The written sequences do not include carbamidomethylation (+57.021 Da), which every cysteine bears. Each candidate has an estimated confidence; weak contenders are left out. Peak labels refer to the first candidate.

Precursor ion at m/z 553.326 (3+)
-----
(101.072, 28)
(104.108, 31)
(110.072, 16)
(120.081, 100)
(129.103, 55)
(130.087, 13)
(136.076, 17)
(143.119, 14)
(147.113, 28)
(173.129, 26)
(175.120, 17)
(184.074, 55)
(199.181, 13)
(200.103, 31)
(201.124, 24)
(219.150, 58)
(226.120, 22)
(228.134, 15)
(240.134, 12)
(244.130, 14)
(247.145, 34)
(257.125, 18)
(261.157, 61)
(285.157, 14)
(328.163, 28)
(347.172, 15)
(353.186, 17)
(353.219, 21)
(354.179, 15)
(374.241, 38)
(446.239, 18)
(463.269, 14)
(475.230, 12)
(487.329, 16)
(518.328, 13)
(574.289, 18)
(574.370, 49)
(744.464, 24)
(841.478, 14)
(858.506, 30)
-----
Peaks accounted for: 101.072 Q immonium | 120.081 F immonium | 129.103 y1-H2O | 130.087 y1-NH3 | 147.113 y1 | 173.129 internal LS-CO | 200.103 internal AQ | 201.124 internal LS | 219.150 a2 | 228.134 internal LN | 244.130 y2-NH3 | 247.145 b2 | 257.125 internal QQ | 261.157 y2 | 285.157 internal LNG | 328.163 internal AQQ | 347.172 internal FAQ | 374.241 y3 | 446.239 b4 | 475.230 internal FAQQ | 487.329 y4 | 744.464 y7 | 841.478 y8-NH3 | 858.506 y8
Candidate peptides:
* VFAQQLLNGLSLLNK, secure
Mods: none | Molecular formula: C76H128N20O21 | Intensity explained: 68% | Bonds covered: 8 of 14 | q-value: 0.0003 | From protein: Protein kinase Yak1 (prk-2, Q7SBT7) | Residues: 457-471 | Observed mass: 1656.956 Da

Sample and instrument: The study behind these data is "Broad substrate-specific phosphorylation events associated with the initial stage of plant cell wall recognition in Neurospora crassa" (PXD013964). The sample originates from Neurospora crassa. Sample details: strain: FGSC 2489; genotype: wild type; medium: Vogel's salts, pre-grown on 2% sucrose; treatment: cellobiose; dose: 0.5%; time: 2 minute. The enzyme used for digestion was trypsin. Mass spectrometer used: Q Exactive.